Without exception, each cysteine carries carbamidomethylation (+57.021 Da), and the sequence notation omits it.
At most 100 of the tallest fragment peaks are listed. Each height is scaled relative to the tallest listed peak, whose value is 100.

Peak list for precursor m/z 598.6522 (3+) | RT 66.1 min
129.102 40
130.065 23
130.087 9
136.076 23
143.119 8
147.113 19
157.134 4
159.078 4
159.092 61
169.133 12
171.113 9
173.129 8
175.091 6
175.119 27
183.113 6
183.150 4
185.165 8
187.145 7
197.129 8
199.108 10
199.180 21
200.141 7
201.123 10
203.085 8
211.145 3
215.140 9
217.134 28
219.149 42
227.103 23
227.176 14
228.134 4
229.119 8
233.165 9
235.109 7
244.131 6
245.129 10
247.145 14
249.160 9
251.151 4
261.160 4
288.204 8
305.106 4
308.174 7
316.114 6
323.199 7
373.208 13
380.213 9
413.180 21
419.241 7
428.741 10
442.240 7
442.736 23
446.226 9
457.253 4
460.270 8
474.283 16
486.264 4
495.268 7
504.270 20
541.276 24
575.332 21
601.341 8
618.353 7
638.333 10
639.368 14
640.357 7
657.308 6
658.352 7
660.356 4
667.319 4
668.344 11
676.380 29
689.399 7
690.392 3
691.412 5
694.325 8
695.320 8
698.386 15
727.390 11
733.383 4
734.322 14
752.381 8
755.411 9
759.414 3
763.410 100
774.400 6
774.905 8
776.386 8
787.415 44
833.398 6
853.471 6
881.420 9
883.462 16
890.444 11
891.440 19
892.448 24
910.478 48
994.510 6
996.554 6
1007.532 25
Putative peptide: FVKPEWPFSTTWLR (99%)
Modifications: none | Error: +2.6 ppm | Explained intensity: 43% | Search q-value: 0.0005 | Protein match: Uncharacterized protein (PSYICH_LOCUS12192, A0A9P0D3C7) | Protein's organism: Psylliodes chrysocephalus | Measured neutral mass: 1792.935 Da
Fragment ions: y1 +R (175.12); y2 +L (288.20); y3 +W (474.28); y4 +T (575.33); y5 +T (676.38); y6 +S (763.41); y7 +F (910.48); y8 +P (1007.53); y8++ (504.27); y12++ (774.40); b2 +FV (247.15); b5 +KPE (601.34); b6 +W (787.42); b7++ +P (442.74); y3-NH3 (457.25); y8-H2O++ (495.27); b4-NH3++ (228.13); a2 (219.15); int PEW (413.18); int KPEW (541.28); int PEWPF (657.31); imm W (159.09); y12++ isotope (774.91)

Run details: The material is from Psylliodes chrysocephalus. Recorded for this sample: material: whole body, adult females (pool of 4). Digestion of the proteins employed trypsin. Instrument and fragmentation method: Q Exactive, HCD.